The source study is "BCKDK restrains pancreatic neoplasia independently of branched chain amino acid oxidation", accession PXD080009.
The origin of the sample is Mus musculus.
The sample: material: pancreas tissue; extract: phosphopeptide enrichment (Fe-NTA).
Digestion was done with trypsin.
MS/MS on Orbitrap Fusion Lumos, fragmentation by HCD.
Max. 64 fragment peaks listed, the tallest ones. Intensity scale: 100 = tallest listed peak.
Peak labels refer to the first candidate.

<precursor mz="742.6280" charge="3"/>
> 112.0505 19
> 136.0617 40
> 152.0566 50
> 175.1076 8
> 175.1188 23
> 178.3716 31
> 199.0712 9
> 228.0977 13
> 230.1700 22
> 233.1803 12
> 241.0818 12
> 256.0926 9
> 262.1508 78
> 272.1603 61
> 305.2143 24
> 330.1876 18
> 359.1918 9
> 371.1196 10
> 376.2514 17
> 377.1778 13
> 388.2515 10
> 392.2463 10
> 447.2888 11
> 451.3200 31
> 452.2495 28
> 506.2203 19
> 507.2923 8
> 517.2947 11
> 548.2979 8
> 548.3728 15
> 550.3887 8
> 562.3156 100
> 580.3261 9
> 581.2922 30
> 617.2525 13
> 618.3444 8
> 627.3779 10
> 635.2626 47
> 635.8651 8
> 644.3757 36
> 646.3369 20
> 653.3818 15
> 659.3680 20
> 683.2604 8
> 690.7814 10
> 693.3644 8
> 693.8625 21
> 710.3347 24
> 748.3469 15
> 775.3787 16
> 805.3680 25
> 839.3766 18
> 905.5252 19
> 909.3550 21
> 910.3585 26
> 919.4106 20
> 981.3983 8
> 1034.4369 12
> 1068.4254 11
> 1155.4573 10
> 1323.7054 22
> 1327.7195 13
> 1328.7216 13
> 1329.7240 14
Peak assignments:
mz,ion
262.1508,y2
635.2626,y5
581.2922,b2
452.2495,b1
805.3680,y7
710.3347,b3
305.2143,intact tag
175.1188,y1
646.3369,b3-CH4SO
919.4106,y8
506.2203,y4
839.3766,b4
775.3787,b4-CH4SO
748.3469,y6
377.1778,y3
617.2525,y5-H2O
1034.4369,y9
517.2947,b2-CH4SO
Candidate peptides:
  (tmtpro)-M(ox)EEEGS(ph)EDNGLEEDSR	99%
PTMs: a TMTpro tag on the N-terminus, oxidation on M1 and phosphorylation on S6
Calculated monoisotopic mass: 2224.8640 Da
Precursor error: -0.8 ppm
Explained intensity: 34%
Precursor neutral mass: 2224.862 Da